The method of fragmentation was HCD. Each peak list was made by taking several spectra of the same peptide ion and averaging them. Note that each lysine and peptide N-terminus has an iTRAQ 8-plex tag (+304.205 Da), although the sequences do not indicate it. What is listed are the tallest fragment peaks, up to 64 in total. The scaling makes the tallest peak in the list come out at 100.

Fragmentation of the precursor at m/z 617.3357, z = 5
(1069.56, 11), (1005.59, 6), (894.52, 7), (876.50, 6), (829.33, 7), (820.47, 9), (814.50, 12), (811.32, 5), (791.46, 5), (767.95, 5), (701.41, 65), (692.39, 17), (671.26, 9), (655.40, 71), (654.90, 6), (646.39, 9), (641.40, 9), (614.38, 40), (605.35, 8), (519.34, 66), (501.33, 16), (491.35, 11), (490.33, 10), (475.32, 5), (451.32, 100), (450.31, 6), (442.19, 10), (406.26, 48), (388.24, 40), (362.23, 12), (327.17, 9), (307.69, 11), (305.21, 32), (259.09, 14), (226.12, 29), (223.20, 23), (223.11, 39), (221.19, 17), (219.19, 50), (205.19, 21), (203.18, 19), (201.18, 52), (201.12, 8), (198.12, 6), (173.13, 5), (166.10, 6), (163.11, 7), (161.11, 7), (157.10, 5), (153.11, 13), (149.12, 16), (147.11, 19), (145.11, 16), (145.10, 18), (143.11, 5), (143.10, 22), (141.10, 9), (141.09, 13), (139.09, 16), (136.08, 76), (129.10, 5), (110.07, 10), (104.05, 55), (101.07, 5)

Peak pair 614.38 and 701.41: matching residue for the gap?
Taking the difference yields 87.03, in agreement with serine (S), residue mass 87.03.

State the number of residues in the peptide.
Residue count: 20.

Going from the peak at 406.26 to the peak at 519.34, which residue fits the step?
The difference is 113.08, which corresponds to leucine or isoleucine (L/I), residue mass 113.08.

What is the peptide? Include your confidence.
{"TIVSDGKPQTDNDTGMISYK": "99%"}

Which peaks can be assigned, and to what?
451.32,y1
614.38,y2
307.69,y2++
701.41,y3
814.50,y4
406.26,b1
519.34,b2
820.47,b5
655.40,b7++
767.95,b9++
1069.56,b15++
501.33,b2-H2O
646.39,b7-H2O++
491.35,a2
173.13,int IS-CO
198.12,int PQ-CO
201.12,int IS
226.12,int PQ
327.17,int PQT
442.19,int PQTD
490.33,int GK
605.35,int DGK
671.26,int PQTDND
692.39,int SDGK
101.07,imm Q
104.05,imm M
136.08,imm Y
305.21,cleaved tag